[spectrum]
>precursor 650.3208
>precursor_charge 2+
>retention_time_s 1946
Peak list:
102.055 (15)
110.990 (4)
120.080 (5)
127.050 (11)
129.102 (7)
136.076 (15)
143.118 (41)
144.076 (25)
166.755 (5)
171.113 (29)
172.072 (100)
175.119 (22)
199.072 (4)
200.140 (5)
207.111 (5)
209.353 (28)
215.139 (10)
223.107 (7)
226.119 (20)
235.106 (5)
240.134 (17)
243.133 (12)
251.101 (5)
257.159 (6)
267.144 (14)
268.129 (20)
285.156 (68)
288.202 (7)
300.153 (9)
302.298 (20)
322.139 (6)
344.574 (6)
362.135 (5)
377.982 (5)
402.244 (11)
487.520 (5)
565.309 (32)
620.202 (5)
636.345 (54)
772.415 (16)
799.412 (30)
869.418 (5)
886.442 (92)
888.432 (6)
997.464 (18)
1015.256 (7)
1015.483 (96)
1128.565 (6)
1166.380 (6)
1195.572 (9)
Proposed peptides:
- NGLESYAYNLR 0.99
Modified residues: none | Matched intensity: 80% | Bond coverage: 9 of 10 | Order not fixed by the main ion series: N1-G2
Peak labels: immonium E 102.055 | immonium Y 136.076 | int GL-CO 143.118 | a2 144.076 | int GL 171.113 | b2 172.072 | y1 175.119 | int YA-CO 207.111 | int LE-CO 215.139 | int SY-CO 223.107 | int YA 235.106 | int LE 243.133 | int SY 251.101 | a3 257.159 | b3-H2O 267.144 | b3-NH3 268.129 | b3 285.156 | y2 288.202 | int GLE 300.153 | int SYA 322.139 | y3 402.244 | y4 565.309 | y5 636.345 | y6 799.412 | y7-NH3 869.418 | y7 886.442 | y8-H2O 997.464 | y8 1015.483 | y9 1128.565

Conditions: Organisms in this study: Hordeum vulgare and Rhizopus arrhizus. Experimental condition: treatment: solid-state fermentation with Rhizopus oryzae; material: brewer's spent grain. Protein cleavage by trypsin. Measured on Q Exactive HF (HCD).